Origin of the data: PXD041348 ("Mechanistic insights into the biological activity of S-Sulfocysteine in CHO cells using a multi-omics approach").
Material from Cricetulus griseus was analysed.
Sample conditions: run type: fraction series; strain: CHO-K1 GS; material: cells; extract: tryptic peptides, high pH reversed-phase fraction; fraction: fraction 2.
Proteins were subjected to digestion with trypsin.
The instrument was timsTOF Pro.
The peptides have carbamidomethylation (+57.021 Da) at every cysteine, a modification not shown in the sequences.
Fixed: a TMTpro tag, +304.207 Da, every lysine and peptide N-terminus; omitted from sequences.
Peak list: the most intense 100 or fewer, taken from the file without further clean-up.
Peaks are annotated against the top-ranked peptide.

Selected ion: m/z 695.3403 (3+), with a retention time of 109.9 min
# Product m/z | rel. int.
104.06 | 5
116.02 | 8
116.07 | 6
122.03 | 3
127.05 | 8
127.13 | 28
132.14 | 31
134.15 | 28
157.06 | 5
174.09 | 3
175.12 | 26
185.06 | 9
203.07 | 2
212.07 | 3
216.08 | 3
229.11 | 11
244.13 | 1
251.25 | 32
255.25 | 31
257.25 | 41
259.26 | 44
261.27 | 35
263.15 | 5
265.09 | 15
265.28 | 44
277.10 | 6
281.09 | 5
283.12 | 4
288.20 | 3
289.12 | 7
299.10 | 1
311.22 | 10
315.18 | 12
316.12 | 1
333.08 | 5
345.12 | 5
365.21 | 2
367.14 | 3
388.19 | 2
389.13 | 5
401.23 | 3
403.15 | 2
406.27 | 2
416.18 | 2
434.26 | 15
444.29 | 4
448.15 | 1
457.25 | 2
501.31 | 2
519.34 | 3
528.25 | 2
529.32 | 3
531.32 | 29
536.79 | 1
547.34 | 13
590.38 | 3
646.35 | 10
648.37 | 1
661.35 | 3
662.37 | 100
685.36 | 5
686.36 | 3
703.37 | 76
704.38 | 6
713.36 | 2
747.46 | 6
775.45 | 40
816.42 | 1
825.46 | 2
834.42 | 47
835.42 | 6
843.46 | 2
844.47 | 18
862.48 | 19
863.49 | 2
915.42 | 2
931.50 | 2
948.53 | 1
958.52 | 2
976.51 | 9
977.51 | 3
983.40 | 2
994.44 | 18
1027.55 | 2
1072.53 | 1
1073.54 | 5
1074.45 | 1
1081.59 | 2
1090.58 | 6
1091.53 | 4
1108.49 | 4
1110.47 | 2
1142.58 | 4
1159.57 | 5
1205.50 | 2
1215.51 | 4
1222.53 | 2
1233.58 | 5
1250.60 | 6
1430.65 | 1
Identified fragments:
104.06  immonium M
127.13  reporter ion
132.14  reporter ion
134.15  reporter ion
175.12  y1
288.20  y2
316.12  int SNN
406.27  a1
434.26  b1
444.29  y4
519.34  a2
531.32  y5
547.34  b2
646.35  y6
662.37  b3
685.36  y7-H2O
686.36  y7-H2O 13C
703.37  y7
704.38  y7 13C
747.46  a4
775.45  b4
834.42  y8
835.42  y8 13C
844.47  b5-H2O
862.48  b5
863.49  b5 13C
958.52  b6-H2O
994.44  y9
1073.54  b7-NH3
1090.58  b7
1108.49  y10
1205.50  y11-NH3
1222.53  y11
1233.58  b8-NH3
1250.60  b8
Rank 1: ELDLSNNCMGDSGVLR (prob. 99%)
Mods: only the fixed ones | Chemical formula: C78[13C]7H143N23[15N]2O31S2 | Monoisotopic mass: 2082.9999 Da | Error: -0.4 ppm | Backbone bonds with an ion: 14 of 15 | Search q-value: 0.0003 | From protein: Ribonuclease inhibitor (Rnh1, A0A061IDQ0) | Residues: 435-450 | Observed mass: 2082.999 Da